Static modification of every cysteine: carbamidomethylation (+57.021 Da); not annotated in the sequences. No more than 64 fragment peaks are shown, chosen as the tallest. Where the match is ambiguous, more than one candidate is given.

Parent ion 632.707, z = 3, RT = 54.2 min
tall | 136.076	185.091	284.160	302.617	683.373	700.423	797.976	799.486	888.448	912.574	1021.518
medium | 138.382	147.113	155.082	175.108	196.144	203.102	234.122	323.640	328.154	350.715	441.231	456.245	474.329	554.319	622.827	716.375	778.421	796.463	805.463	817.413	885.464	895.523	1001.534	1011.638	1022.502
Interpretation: TTVPTKEQVLVPETLLK (0.99)
Modified residues: none | Chemical formula: C86H150N20O27 | Theoretical neutral mass: 1895.0979 Da | Intensity explained: 60% | Bond coverage: 8 of 16 | Source protein: Ribosomal protein L30 ferredoxin-like fold domain-containing protein (ASPBRDRAFT_24561, A0A1L9UYV3) | Measured neutral mass: 1895.099 Da | Peptide ends: one end was not made by the enzyme
Ions assigned: 147.113 = y1, 474.329 = y4, 700.423 = y6, 350.715 = y6^2+, 799.486 = y7, 912.574 = y8, 1011.638 = y9, 797.976 = y14^2+, 203.102 = b2, 885.464 = b8, 185.091 = b2-H2O, 284.160 = b3-H2O, 175.108 = a2, 441.231 = internal PETL, 456.245 = internal PTKE, 554.319 = internal PETLL, 683.373 = internal PTKEQV

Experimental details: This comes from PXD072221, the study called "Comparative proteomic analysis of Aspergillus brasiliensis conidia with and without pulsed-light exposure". Sample: Aspergillus brasiliensis CBS 101740. Conditions of this sample: strain: CBS 101740; material: conidia; treatment: untreated control; dose: 0 J/cm2. Proteolysis: trypsin. The mass spectrometer was Q Exactive HF.